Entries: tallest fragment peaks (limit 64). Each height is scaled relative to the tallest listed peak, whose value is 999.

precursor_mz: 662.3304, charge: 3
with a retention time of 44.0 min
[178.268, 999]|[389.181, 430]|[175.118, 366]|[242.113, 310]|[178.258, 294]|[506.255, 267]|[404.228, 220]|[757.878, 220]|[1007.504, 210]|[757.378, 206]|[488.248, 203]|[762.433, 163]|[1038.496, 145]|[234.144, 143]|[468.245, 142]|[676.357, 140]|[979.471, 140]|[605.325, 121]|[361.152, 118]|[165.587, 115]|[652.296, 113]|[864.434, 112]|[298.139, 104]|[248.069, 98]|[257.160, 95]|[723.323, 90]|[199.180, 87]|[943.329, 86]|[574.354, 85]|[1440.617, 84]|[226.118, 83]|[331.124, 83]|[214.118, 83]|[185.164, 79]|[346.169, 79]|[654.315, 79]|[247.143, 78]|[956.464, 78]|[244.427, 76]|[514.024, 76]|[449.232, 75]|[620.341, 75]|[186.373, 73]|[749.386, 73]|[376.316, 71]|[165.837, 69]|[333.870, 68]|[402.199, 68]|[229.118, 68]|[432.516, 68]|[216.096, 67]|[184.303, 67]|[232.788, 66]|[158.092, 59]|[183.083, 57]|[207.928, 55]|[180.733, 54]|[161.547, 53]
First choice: VAPAEPQEALDSTAVGGSASK
Probability: 0.90
Modifications: none
Share of listed intensity explained: 17%
What each peak is: 234.144 -> y2, 449.232 -> y5, 468.245 -> b5, 488.248 -> y6-18, 506.255 -> y6, 605.325 -> y7, 676.357 -> y8, 864.434 -> y10, 979.471 -> y11

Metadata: Sample conditions: organism: Papio (baboon). enzyme=trypsin. Spectra from Orbitrap Fusion Lumos, fragmentation method HCD.